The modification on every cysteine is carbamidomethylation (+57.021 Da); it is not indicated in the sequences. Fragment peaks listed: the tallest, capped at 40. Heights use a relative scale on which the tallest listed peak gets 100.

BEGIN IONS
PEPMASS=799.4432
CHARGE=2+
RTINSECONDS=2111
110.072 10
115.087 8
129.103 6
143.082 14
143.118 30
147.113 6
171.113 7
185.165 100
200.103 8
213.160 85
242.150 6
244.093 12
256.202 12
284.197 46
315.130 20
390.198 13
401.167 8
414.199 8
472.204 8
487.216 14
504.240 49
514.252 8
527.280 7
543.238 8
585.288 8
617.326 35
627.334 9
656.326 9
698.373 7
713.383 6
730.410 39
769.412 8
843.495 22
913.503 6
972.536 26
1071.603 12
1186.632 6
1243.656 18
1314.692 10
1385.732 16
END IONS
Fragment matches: {"y1": 147.113, "y3": 390.198, "y4": 504.240, "y5": 617.326, "y6": 730.410, "y7": 843.495, "y8": 972.536, "y9": 1071.603, "y10": 1186.632, "y11": 1243.656, "y12": 1314.692, "y13": 1385.732, "b2": 213.160, "b3": 284.197, "b6": 527.280, "y1-H2O": 129.103, "y4-NH3": 487.216, "y6-NH3": 713.383, "a2": 185.165, "a3": 256.202, "int(AA-CO)": 115.087, "int(AA)": 143.082, "int(VA-CO)": 143.118, "int(VA)": 171.113, "int(AAG)": 200.103, "int(VAA)": 242.150, "int(NE)": 244.093, "int(AAGD)": 315.130, "int(GDVE)": 401.167}
Candidates, best first:
1. LVAAGDVEILINNEK | confident, 99%
Molecular formula: C70H120N18O24
Theoretical neutral mass: 1596.8723 Da
Precursor mass error: -0.3 ppm
Share of listed intensity explained: 88%
Bonds covered: 12 of 14
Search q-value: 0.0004
Protein: Na(+)-translocating NADH-quinone reductase subunit F (nqrF, A0AA91DFC9)
Protein positions: 29-43
Measured neutral mass: 1596.872 Da
Residues whose order the peaks leave open: L1-V2, N13-E14

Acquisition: The sample under study is from Methylomonas sp. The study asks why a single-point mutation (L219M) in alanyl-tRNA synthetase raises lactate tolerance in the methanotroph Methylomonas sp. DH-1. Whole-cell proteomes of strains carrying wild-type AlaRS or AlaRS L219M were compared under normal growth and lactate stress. The sample: strain: DH-1; material: cells; medium: nitrate mineral salts medium with 20% methane. Digestion: trypsin. The peptide ions were fragmented by HCD; the mass spectrometer was Q Exactive Plus.